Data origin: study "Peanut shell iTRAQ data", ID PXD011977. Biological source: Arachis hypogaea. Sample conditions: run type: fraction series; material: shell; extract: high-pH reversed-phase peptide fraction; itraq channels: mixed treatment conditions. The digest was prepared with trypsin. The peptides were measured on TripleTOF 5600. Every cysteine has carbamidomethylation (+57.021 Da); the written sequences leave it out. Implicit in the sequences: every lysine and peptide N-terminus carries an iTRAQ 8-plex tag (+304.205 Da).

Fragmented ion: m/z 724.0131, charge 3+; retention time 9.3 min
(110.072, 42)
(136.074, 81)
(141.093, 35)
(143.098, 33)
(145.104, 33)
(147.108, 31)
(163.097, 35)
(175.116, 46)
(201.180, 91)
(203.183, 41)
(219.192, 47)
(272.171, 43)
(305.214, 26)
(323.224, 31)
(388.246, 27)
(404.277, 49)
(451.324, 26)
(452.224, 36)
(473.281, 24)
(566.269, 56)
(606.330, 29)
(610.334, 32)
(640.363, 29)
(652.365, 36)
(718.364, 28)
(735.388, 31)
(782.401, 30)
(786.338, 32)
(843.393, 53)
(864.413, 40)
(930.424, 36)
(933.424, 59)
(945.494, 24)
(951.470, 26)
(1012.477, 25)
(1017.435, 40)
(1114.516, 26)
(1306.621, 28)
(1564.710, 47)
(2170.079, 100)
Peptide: VSDEESEQYFHSRPR
Conf.: confident, 99%
Chemical formula: C86[13C]7H140N27[15N]O32 | Monoisotopic mass: 2169.0394 Da | Error: -10.1 ppm | Intensity explained: 35% | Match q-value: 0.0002
Identified fragments: 110.072 is immonium H; 136.074 is immonium Y; 175.116 is y1; 272.171 is y2; 305.214 is whole tag; 404.277 is b1; 606.330 is b3; 652.365 is y5; 735.388 is b4; 782.401 is y6-NH3; 864.413 is b5; 951.470 is b6; 1306.621 is y10; 1564.710 is y12